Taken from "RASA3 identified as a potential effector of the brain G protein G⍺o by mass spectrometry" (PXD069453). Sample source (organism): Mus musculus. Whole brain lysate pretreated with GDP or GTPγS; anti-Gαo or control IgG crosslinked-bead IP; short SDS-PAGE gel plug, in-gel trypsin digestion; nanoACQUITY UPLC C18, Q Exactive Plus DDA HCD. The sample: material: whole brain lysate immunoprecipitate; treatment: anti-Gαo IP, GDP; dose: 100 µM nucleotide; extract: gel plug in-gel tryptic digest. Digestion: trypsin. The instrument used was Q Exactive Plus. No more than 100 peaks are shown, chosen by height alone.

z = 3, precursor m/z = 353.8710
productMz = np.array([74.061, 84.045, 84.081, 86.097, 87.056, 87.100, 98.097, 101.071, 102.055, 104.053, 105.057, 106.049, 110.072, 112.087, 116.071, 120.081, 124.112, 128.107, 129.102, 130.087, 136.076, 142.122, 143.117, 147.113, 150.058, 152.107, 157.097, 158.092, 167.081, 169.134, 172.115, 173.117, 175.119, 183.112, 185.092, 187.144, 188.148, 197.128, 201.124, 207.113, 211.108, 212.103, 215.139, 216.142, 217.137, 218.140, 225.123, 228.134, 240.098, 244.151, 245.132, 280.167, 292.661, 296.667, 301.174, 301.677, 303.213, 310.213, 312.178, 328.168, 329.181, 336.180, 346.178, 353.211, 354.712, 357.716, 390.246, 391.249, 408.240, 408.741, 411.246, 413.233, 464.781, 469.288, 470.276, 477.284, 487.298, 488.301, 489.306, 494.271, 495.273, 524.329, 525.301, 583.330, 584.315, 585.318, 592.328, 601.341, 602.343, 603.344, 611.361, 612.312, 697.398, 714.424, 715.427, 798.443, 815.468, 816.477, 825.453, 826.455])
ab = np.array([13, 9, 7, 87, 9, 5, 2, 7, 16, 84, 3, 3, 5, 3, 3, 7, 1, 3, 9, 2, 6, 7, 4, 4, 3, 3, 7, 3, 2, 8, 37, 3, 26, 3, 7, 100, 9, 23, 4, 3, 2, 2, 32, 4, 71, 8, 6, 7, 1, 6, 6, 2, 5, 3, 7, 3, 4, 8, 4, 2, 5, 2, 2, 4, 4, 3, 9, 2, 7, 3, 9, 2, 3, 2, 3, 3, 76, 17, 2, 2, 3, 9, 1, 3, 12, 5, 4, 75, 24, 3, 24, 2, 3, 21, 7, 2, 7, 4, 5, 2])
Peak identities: y1 at 175.119, y2 at 303.213, y3 at 390.246, y4 at 487.298, y4^2+ at 244.151, y5 at 601.341, y5^2+ at 301.174, y6 at 714.424, y6^2+ at 357.716, y7 at 815.468, y7^2+ at 408.240, y8^2+ at 464.781, b2 at 245.132, b3 at 346.178, y1-NH3 at 158.092, y4-H2O at 469.288, y4-NH3 at 470.276, y5-H2O at 583.330, y5-NH3 at 584.315, y5-NH3^2+ at 292.661, y6-NH3 at 697.398, y7-NH3 at 798.443, b3-H2O at 328.168, a2 at 217.137, internal PS-CO at 157.097, internal PS-H2O at 167.081, internal PS at 185.092, internal LT-CO at 187.144, internal LT-H2O at 197.128, internal NP at 212.103, internal LT at 215.139, internal IN at 228.134, internal TIN at 329.181, T immonium at 74.061, K-NH3 immonium at 84.081, L/I immonium at 86.097, N immonium at 87.056, M immonium at 104.053, R-NH3 immonium at 112.087, L/I immonium M+1 at 87.100, M immonium M+1 at 105.057, internal LT-CO M+1 at 188.148, internal LT M+1 at 216.142, a2 M+1 at 218.140, y5^2+ M+1 at 301.677, y3 M+1 at 391.249, y7^2+ M+1 at 408.741, y4 M+1 at 488.301, y4 M+2 at 489.306, y5-NH3 M+1 at 585.318, y5 M+1 at 602.343, y5 M+2 at 603.344, y6 M+1 at 715.427, y7 M+1 at 816.477
Sequences that fit:
#1 MLTINPSKR (prob. 99%)
Mods: none
Elemental formula: C45H82N14O13S
Monoisotopic mass: 1058.5906 Da
Precursor mass error: +0.5 ppm
Matched intensity: 77%
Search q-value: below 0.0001
Protein's organism: Mus musculus
Observed mass: 1058.591 Da
Stretches of unproven order: none